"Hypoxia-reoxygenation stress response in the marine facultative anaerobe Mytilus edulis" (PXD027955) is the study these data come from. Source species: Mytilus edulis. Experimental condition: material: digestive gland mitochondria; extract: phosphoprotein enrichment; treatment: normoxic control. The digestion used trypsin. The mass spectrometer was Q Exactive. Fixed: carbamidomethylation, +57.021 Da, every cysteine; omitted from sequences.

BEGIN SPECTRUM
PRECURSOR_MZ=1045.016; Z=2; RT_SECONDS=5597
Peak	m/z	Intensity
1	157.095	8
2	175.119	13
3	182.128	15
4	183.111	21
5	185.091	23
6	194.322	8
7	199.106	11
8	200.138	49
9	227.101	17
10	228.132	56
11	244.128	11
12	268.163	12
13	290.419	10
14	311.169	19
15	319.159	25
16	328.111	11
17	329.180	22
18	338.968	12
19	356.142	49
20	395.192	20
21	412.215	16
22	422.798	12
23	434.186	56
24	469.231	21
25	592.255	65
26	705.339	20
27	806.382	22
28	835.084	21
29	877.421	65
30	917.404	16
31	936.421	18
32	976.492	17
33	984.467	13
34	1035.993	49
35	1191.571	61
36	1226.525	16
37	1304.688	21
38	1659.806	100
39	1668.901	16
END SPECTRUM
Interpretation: QVTTPEEISQVATISAN(+0.98)GDK, very strong
Mods: deamidation on N17
Cleavages seen: 11 of 19
Protein match: Heat shock protein 60 (MEDL_10529, A0A8S3QF81)
Neutral mass: 2088.017 Da
Residues the ladder does not order: Q1-V2, P5-I8, S9-Q10, S15-A16, G18-K20
Annotated peaks: int TP (199.106), a2 (200.138), int PE (227.101), b2 (228.132), y2-H2O (244.128), b3-H2O (311.169), y3 (319.159), b3 (329.180), int PEE (356.142), b4-H2O (412.215), y4 (434.186), y6 (592.255), y7 (705.339), y8 (806.382), y9 (877.421), y10 (976.492), p-H2O^2+ (1035.993), y12 (1191.571), y16 (1659.806)